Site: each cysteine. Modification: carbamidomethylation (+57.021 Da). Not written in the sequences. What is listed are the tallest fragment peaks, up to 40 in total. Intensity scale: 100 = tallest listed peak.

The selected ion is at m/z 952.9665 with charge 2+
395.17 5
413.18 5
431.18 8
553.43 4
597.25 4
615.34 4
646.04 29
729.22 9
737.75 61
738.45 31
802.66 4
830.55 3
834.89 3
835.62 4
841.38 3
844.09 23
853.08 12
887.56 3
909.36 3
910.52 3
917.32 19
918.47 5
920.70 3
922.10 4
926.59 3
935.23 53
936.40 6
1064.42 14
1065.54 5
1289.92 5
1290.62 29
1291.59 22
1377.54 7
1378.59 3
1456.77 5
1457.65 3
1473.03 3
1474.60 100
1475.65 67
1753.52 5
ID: LSTEPSPEFSNYSEIAK(+6)
Confidence: very high
Mods: a heavy SILAC label on K17
Monoisotopic mass: 1903.9147 Da
Precursor error: +2.0 ppm
Bonds covered: 8 of 16
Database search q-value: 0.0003
Organism: Mus musculus
Marked peaks: 1474.60 is y13, 1475.65 is y13 isotope, 737.75 is y13(2+), 1290.62 is y11, 646.04 is y11(2+), 844.09 is y15-H2O(2+), 1291.59 is y11 isotope, 917.32 is y8, 1064.42 is y9, 853.08 is y15(2+), 729.22 is y13-H2O(2+) or y13-NH3(2+), 431.18 is b4, 1377.54 is y12, 1065.54 is y9 isotope, 1456.77 is y13-H2O, 918.47 is y8 isotope, 413.18 is b4-H2O, 615.34 is b6, 553.43 is y5, 830.55 is y7, 841.38 is b8, 887.56 is y16-H2O(2+), 1378.59 is y12 isotope

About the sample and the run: Sample species: Mus musculus. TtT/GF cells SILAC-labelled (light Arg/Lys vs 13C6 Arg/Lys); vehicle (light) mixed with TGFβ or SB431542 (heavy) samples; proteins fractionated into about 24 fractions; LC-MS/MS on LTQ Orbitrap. Sample conditions: strain: TtT/GF; material: cultured cells; silac mix: vehicle (light) and SB431542 TGFβ receptor I inhibitor (heavy); fraction: fraction 3. Proteins were digested with trypsin. Note that the instrument was LTQ Orbitrap. Fragment tolerance: 0.5 m/z.